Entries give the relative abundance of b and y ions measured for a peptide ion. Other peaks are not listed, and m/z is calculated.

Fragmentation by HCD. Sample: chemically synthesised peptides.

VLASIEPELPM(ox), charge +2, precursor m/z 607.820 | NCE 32
• 166.053 / 24.0% y1
• 213.160 / 11.0% b2
• 263.106 / 100.0% y2
• 284.197 / 4.0% b3
• 371.229 / 3.0% b4
• 376.190 / 6.0% y3
• 484.313 / 2.0% b5
• 602.285 / 10.0% y5
• 613.356 / 4.0% b6
• 731.328 / 1.0% y6
• 839.451 / 2.0% b8

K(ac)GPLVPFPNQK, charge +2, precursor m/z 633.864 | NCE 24
• 147.113 / 1.0% y1
• 228.134 / 9.0% b2
• 325.187 / 2.0% b3
• 438.271 / 13.0% b4
• 486.267 / 15.0% y4
• 520.300 / 20.0% y9++
• 537.340 / 47.0% b5
• 633.336 / 5.0% y5
• 730.388 / 100.0% y6
• 781.461 / 6.0% b7
• 829.457 / 13.0% y7
• 942.541 / 2.0% y8
• 1039.594 / 14.0% y9
• 1096.615 / 6.0% y10
• 1120.615 / 1.0% b10

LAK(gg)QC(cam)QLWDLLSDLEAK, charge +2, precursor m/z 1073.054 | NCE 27
• 147.113 / 17.0% y1
• 218.150 / 28.0% y2
• 347.193 / 51.0% y3
• 427.266 / 96.0% b3
• 460.277 / 31.0% y4
• 555.325 / 26.0% b4
• 575.304 / 20.0% y5
• 662.336 / 67.0% y6
• 715.356 / 18.0% b5
• 775.420 / 42.0% y7
• 843.414 / 34.0% b6
• 888.504 / 45.0% y8
• 956.498 / 48.0% b7
• 980.993 / 98.0% y15++
• 1003.531 / 67.0% y9
• 1016.512 / 80.0% y16++
• 1142.578 / 24.0% b8
• 1189.610 / 91.0% y10
• 1302.694 / 31.0% y11
• 1370.688 / 24.0% b10
• 1430.753 / 35.0% y12
• 1483.773 / 21.0% b11
• 1590.783 / 42.0% y13
• 1718.842 / 100.0% y14

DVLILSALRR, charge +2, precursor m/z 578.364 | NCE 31
• 175.119 / 39.0% y1
• 215.103 / 42.0% b2
• 301.690 / 3.0% y5++
• 328.187 / 63.0% b3
• 331.220 / 2.0% y2
• 358.232 / 8.0% y6++
• 414.774 / 14.0% y7++
• 441.271 / 24.0% b4
• 444.304 / 4.0% y3
• 471.316 / 29.0% y8++
• 515.341 / 6.0% y4
• 520.851 / 100.0% y9++
• 554.355 / 4.0% b5
• 602.373 / 25.0% y5
• 715.457 / 33.0% y6
• 828.541 / 14.0% y7
• 941.625 / 5.0% y8
• 981.609 / 27.0% b9

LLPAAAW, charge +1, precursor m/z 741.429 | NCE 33
• 205.097 / 20.5% y1
• 227.175 / 10.8% b2
• 276.134 / 12.0% y2
• 324.228 / 7.2% b3
• 347.171 / 10.8% y3
• 395.265 / 12.0% b4
• 466.302 / 13.3% b5
• 515.261 / 100.0% y5
• 537.340 / 10.8% b6
• 628.345 / 4.8% y6

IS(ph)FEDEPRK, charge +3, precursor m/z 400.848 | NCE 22
• 147.113 / 8.0% y1
• 200.637 / 23.0% y3++
• 265.158 / 18.0% y4++
• 281.090 / 9.0% b2
• 322.672 / 13.0% y5++
• 387.193 / 23.0% y6++
• 400.267 / 100.0% y3
• 460.727 / 51.0% y7++
• 529.309 / 24.0% y4
• 544.226 / 82.0% y8++
• 557.201 / 3.0% b4
• 644.336 / 36.0% y5
• 672.228 / 10.0% b5
• 773.379 / 17.0% y6

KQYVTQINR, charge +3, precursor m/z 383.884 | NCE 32
• 175.119 / 54.0% y1
• 257.161 / 11.0% b2
• 289.162 / 61.0% y2
• 310.674 / 3.0% b5++
• 402.246 / 100.0% y3
• 420.224 / 54.0% b3
• 519.293 / 30.0% b4
• 530.305 / 62.0% y4
• 620.340 / 7.0% b5
• 631.352 / 24.0% y5

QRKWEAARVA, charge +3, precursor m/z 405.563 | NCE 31
• 189.123 / 2.0% y2
• 285.167 / 8.0% b2
• 300.174 / 7.0% b4++
• 345.224 / 8.0% y3
• 364.696 / 11.0% b5++
• 413.262 / 17.0% b3
• 416.262 / 47.0% y4
• 487.299 / 100.0% y5
• 513.783 / 2.0% b8++
• 543.812 / 9.0% y9++
• 563.317 / 2.0% b9++
• 599.341 / 15.0% b4
• 616.341 / 43.0% y6
• 728.384 / 8.0% b5
• 802.421 / 4.0% y7

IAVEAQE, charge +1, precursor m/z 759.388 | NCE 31
• 185.128 / 100.0% b2
• 276.119 / 54.0% y2
• 284.197 / 69.0% b3
• 347.156 / 36.0% y3
• 413.239 / 62.0% b4
• 476.199 / 15.0% y4
• 484.277 / 36.0% b5
• 612.335 / 14.0% b6

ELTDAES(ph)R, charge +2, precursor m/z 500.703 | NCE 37
• 175.119 / 100.0% y1
• 243.134 / 18.0% b2
• 542.197 / 22.0% y4
• 758.272 / 14.0% y6

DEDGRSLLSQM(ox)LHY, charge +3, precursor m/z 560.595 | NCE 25
• 182.081 / 16.0% y1
• 245.077 / 28.0% b2
• 319.140 / 6.0% y2
• 354.163 / 4.0% y5++
• 360.104 / 4.0% b3
• 387.175 / 9.0% b7++
• 397.679 / 19.0% y6++
• 432.224 / 6.0% y3
• 443.717 / 8.0% b8++
• 454.221 / 8.0% y7++
• 487.233 / 5.0% b9++
• 551.262 / 2.0% b10++
• 554.279 / 2.0% y9++
• 579.260 / 13.0% y4
• 624.780 / 3.0% b11++
• 632.329 / 2.0% y10++
• 660.258 / 5.0% b6
• 660.840 / 19.0% y11++
• 707.318 / 10.0% y5
• 718.354 / 100.0% y12++
• 773.342 / 36.0% b7
• 782.875 / 3.0% y13++
• 794.350 / 47.0% y6
• 886.427 / 15.0% b8
• 907.434 / 9.0% y7
• 973.458 / 2.0% b9

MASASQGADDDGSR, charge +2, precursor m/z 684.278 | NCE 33
• 175.119 / 6.0% y1
• 203.085 / 33.0% b2
• 290.117 / 26.0% b3
• 319.172 / 30.0% y3
• 361.154 / 5.0% b4
• 434.199 / 18.0% y4
• 448.186 / 4.0% b5
• 504.205 / 8.0% y10++
• 539.723 / 3.0% y11++
• 549.226 / 14.0% y5
• 583.239 / 5.0% y12++
• 664.253 / 18.0% y6
• 735.290 / 18.0% y7
• 792.312 / 100.0% y8
• 920.370 / 25.0% y9
• 1007.402 / 71.0% y10
• 1078.440 / 21.0% y11
• 1165.472 / 33.0% y12
• 1236.509 / 7.0% y13